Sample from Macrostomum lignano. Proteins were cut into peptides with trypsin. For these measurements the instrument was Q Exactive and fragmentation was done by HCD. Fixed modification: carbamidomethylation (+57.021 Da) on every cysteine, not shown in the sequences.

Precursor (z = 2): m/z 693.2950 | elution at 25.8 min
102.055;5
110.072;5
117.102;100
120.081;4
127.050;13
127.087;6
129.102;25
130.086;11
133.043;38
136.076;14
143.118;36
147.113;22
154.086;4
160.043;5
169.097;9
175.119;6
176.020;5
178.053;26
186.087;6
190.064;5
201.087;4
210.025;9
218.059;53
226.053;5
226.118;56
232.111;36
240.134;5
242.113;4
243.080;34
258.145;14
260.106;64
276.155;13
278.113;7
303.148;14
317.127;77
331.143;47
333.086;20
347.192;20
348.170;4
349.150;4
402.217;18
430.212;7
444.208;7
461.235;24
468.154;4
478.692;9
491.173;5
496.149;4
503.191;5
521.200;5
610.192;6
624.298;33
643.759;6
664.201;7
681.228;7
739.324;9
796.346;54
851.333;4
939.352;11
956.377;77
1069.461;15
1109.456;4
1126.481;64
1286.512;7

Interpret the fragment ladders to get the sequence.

The 2+ precursor at m/z 693.2950 corresponds to a neutral mass of 1384.575 Da.

Starting from water plus a proton (19.018), the y series reads from the C-terminus:
y1 147.113: +128.095 = K
y2 276.155: +129.042 = E
y3 347.192: +71.037 = A
y4 461.235: +114.043 = N
y5 624.298: +163.063 = Y
y6 739.324: +115.026 = D
y7 796.346: +57.022 = G
y8 956.377: +160.031 = C(+57.02)
y9 1069.461: +113.084 = L/I
y10 1126.481: +57.020 = G
y11 1286.512: +160.031 = C(+57.02)
From the last y ion to the whole peptide (MH+): 99.07 = V

The b series is read from the N-terminus and starts from a proton (1.007):
b2 260.106: +259.099 = possibly C(+57.02) + V, or M + Q
b3 317.127: +57.021 = G
b4 430.212: +113.085 = L/I

Assigned peptide VCGLCGDYNAEK, theoretical mass 1384.575 Da. These steps cannot tell L from I.

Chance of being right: 99%
Peak assignments: {"102.055": "E immonium", "129.102": "y1-H2O+", "130.086": "y1-NH3+", "133.043": "C(cam) immonium", "136.076": "Y immonium", "147.113": "y1+", "186.087": "int NA", "190.064": "int CG-CO", "201.087": "int AE", "218.059": "int CG", "232.111": "a2+", "258.145": "y2-H2O+", "260.106": "b2+", "276.155": "y2+", "278.113": "int YN", "317.127": "b3+", "331.143": "int CGL", "333.086": "int CGD", "347.192": "y3+", "349.150": "int YNA", "402.217": "a4+", "430.212": "b4+", "444.208": "y4-NH3+", "461.235": "y4+", "478.692": "y8++", "491.173": "int CGLC", "496.149": "int CGDY", "624.298": "y5+", "643.759": "y11++", "739.324": "y6+", "796.346": "y7+", "939.352": "y8-NH3+", "956.377": "y8+", "1069.461": "y9+", "1109.456": "y10-NH3+", "1126.481": "y10+", "1286.512": "y11+"}